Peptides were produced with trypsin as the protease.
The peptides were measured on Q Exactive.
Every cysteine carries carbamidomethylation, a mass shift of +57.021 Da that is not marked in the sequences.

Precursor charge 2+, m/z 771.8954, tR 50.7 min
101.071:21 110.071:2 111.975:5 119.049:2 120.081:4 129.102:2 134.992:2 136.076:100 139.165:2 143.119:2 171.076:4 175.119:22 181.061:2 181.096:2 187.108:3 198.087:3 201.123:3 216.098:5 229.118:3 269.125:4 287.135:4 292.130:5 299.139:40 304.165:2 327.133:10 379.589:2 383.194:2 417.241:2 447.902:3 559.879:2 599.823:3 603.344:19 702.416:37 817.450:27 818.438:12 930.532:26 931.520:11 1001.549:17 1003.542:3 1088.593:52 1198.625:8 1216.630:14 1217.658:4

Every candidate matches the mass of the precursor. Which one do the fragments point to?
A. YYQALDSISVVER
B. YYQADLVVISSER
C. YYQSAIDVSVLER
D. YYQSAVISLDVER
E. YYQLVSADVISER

C, YYQSAIDVSVLER. The counts of b and y ions that match are 6 for A, 5 for B, 11 for C, 7 for D and 6 for E.

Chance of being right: 0.99
Marked peaks: 175.119 = y1 | 304.165 = y2 | 417.241 = y3 | 603.344 = y5 | 702.416 = y6 | 817.450 = y7 | 930.532 = y8 | 1001.549 = y9 | 1088.593 = y10 | 1216.630 = y11 | 327.133 = b2 | 287.135 = y2-NH3 | 1198.625 = y11-H2O | 599.823 = y11-H2O 2+ | 299.139 = a2 | 187.108 = VS internal | 198.087 = QS-H2O internal | 201.123 = ID-CO internal | 216.098 = QS internal | 229.118 = ID internal | 292.130 = YQ internal | 101.071 = Q immonium | 136.076 = Y immonium